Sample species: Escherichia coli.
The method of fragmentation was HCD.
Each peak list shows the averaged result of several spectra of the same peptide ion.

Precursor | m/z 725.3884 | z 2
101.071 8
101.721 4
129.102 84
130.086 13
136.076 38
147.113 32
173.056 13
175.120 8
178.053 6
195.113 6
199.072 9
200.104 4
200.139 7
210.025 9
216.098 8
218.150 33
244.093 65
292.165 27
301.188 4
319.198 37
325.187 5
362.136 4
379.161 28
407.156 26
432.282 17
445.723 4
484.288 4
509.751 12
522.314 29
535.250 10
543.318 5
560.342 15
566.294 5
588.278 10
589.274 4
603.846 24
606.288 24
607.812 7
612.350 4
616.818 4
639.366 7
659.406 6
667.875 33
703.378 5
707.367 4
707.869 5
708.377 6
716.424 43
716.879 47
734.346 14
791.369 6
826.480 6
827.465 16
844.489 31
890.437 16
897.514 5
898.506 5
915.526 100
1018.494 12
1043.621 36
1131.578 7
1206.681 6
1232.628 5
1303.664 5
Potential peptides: {"N(deam)GAYKAQGVQLTAK": 0.99}
Modified residues: deamidation on N1; Molecular formula: C63H104N18O21; Monoisotopic mass: 1448.7623 Da; Protein's organism: Escherichia coli
Identified fragments:
imm. Q: 101.071
y(1)-H2O: 129.102
y(1)-NH3: 130.086
imm. Y: 136.076
y(1): 147.113
b(2): 173.056
int. AQ: 200.104
y(2)-H2O: 200.139
a(3): 216.098
y(2): 218.150
b(3): 244.093
int. YK: 292.165
y(3)-H2O: 301.188
y(3): 319.198
a(4): 379.161
b(4): 407.156
y(4): 432.282
b(9)²⁺: 445.723
b(10)²⁺: 509.751
y(10)²⁺: 522.314
b(5): 535.250
y(5)-NH3: 543.318
y(5): 560.342
b(11)²⁺: 566.294
b(6)-H2O: 588.278
b(6)-H2O iso1: 589.274
y(11)²⁺: 603.846
b(6): 606.288
b(12)-H2O²⁺: 607.812
b(12)²⁺: 616.818
y(12)²⁺: 639.366
y(6): 659.406
y(13)²⁺: 667.875
y(7): 716.424
prec-NH3²⁺: 716.879
b(7): 734.346
b(8): 791.369
y(8)-H2O: 826.480
y(8)-NH3: 827.465
y(8): 844.489
b(9): 890.437
y(9)-H2O: 897.514
y(9)-NH3: 898.506
y(9): 915.526
b(10): 1018.494
y(10): 1043.621
b(11): 1131.578
y(11): 1206.681
b(12): 1232.628
b(13): 1303.664